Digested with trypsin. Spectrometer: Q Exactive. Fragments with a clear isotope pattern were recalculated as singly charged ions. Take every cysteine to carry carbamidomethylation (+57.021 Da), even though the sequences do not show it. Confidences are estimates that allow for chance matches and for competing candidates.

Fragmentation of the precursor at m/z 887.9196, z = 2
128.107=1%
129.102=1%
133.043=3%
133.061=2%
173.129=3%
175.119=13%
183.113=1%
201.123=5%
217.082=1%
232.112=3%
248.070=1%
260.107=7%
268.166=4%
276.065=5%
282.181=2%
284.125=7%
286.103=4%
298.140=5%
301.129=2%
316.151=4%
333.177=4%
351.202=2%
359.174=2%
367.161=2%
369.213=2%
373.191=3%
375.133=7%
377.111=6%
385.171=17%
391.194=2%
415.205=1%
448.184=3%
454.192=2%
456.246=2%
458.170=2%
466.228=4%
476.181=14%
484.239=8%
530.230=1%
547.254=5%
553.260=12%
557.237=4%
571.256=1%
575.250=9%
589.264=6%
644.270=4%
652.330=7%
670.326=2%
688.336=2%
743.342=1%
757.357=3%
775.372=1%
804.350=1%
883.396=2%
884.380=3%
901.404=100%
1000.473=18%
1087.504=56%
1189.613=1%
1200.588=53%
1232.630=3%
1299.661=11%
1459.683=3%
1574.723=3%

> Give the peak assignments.
y1	175.119
y3	391.194
y6	804.350
y7	901.404
y8	1000.473
y9	1087.504
y10	1200.588
y11	1299.661
y12	1459.683
y13	1574.723
b2	201.123
b3	316.151
b4	476.181
b5	575.250
b6	688.336
b7	775.372
y7-H2O	883.396
y7-NH3	884.380
b2-H2O	183.113
b3-H2O	298.140
b4-H2O	458.170
b5-H2O	557.237
b6-H2O	670.326
b7-H2O	757.357
a2	173.129
a4	448.184
a5	547.254
internal-TD	217.082
internal-CV-CO	232.112
internal-DC-CO	248.070
internal-CV	260.107
internal-DC	276.065
internal-CVI	373.191
internal-DCV	375.133
internal-TDC	377.111
immonium C(cam)	133.043

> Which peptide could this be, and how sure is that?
{"VTDCVISVPSYYTDR": "99%"}

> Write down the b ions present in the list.
b2, b3, b4, b5, b6 and b7.

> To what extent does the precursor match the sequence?
Error in ppm: +0.2 (calculated m/z 887.9195).